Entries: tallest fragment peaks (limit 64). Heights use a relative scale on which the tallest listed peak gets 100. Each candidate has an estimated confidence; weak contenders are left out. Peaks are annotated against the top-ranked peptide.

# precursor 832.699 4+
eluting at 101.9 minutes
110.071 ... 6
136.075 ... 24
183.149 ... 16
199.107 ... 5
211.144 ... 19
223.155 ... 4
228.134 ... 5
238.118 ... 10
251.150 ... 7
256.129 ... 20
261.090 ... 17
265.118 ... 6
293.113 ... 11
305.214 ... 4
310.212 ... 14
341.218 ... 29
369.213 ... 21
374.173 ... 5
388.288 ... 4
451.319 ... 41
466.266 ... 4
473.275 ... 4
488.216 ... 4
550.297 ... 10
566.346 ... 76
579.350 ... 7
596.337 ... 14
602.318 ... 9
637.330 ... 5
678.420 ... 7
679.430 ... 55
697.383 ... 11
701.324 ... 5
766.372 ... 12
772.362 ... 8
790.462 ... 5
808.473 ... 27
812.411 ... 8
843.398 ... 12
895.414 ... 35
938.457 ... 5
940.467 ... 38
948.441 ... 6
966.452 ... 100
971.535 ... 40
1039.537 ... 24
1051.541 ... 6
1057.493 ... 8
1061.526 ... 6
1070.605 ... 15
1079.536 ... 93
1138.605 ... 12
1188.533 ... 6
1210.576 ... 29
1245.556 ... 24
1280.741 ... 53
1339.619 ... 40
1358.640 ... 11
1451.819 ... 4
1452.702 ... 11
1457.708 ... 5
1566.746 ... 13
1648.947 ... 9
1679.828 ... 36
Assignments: 966.45 = b9, 1079.54 = b10, 566.35 = y2, 679.43 = y3, 1280.74 = y8, 451.32 = y1, 1339.62 = b12, 971.54 = y5, 1679.83 = b15, 895.41 = b8, 341.22 = internal-LNL, 1210.58 = b11, 808.47 = y4, 136.08 = imm Y, 369.21 = internal-LPTG, 256.13 = internal-PTG, 211.14 = internal-LP, 261.09 = internal-ME, 183.15 = internal-LP-CO, 1070.61 = y6, 310.21 = internal-PIV, 1566.75 = b14, 766.37 = b7, 1452.70 = b13, 293.11 = internal-YE, 238.12 = internal-PTG-H2O, 550.30 = b5, 602.32 = internal-PIVYE, 1648.95 = y12, 251.15 = b2, 579.35 = internal-PTGIPI, 265.12 = internal-YE-CO, 1061.53 = b10-H2O, 110.07 = imm H, 1051.54 = a10, 948.44 = b9-H2O, 228.13 = internal-LN, 790.46 = y4-H2O, 374.17 = internal-IME, 199.11 = internal-PT, 938.46 = a9, 637.33 = b6, 488.22 = internal-MELN, 473.28 = internal-PIVY, 223.16 = a2, 466.27 = internal-PTGIP, 305.21 = cleaved tag
Sequence: HLEGLSEEAIMELNLPTGIPIVYELDK(+304.21) (confidence 99%)
Mods: a TMTpro tag on K27
Molecular formula: C144[13C]7H244N32[15N]2O47S
Calculated monoisotopic mass: 3326.7644 Da
Protein match: Phosphoglycerate mutase 1 (Pgam1, P25113)
Location: 196-222
Species: Rattus norvegicus
Measured neutral mass: 3326.767 Da
Order taken from the database: H1-L2, E3-L5, P16-I19, P20-I21

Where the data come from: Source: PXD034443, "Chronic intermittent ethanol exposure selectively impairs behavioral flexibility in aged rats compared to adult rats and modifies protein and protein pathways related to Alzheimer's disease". This sample is of Rattus norvegicus origin. Sample details: material: hippocampus; time: young adult (8 weeks old at start); tmt mix: ethanol gavage and water gavage rats; fraction: 21. Proteolytic enzyme: trypsin. Spectrometer: Q Exactive HF.